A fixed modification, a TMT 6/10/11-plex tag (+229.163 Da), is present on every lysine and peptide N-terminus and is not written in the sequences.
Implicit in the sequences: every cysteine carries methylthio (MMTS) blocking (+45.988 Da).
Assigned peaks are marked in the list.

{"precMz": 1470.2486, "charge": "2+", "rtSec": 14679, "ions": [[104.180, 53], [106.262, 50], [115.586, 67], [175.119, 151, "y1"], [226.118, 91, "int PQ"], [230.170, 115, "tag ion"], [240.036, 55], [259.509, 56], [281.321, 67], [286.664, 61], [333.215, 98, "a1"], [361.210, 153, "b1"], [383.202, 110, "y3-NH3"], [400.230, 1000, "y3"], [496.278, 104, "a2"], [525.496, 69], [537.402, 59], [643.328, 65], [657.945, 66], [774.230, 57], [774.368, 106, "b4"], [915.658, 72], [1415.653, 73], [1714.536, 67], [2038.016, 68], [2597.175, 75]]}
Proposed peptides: {"MYSYVTEELPQLVNANFPVDPQR": 0.60}

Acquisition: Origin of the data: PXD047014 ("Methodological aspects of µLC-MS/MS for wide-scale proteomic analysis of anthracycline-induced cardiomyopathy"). Species of origin: Oryctolagus cuniculus. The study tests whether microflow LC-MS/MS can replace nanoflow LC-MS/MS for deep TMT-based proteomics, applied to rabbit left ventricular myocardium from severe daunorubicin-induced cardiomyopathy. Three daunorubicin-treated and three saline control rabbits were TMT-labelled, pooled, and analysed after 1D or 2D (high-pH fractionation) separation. The sample: strain: New Zealand White; material: left ventricular myocardium; tmt channels: daunorubicin-treated and saline control, 3 animals each. The peptides result from digestion with trypsin. Tandem mass spectra were obtained on Q Exactive by means of HCD fragmentation.